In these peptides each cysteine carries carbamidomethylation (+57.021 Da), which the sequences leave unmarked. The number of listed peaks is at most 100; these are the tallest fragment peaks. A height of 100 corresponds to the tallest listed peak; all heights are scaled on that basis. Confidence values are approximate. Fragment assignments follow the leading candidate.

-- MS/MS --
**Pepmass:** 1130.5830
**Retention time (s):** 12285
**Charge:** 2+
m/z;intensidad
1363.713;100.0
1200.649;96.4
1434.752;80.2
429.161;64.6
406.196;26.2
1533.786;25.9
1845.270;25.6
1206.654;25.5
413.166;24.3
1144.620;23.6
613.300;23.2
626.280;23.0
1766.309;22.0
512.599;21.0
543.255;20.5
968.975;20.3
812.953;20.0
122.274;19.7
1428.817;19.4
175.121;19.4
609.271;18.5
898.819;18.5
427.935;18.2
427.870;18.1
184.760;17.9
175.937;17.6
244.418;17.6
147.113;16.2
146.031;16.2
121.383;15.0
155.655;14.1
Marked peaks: 175.121 = y1, 1200.649 = y13, 1363.713 = y14, 1434.752 = y15
Top candidate: QLQELN[Deamidated]VAYNGAGDTAALALAR, 0.30; else QLQ[Deamidated]ELNVAYNGAGDTAALALAR, 0.20; else Q[Deamidated]LQELNVAYNGAGDTAALALAR, 0.05
These differ only in where the modification sits.

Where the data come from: Taxonomy: Homo sapiens. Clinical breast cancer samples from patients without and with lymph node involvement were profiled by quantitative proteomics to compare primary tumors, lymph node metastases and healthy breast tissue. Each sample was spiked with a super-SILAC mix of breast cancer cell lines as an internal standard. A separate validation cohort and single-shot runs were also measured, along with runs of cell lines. The sample: strain: HMEC; material: cell line. Digest: trypsin. Fragmented by HCD.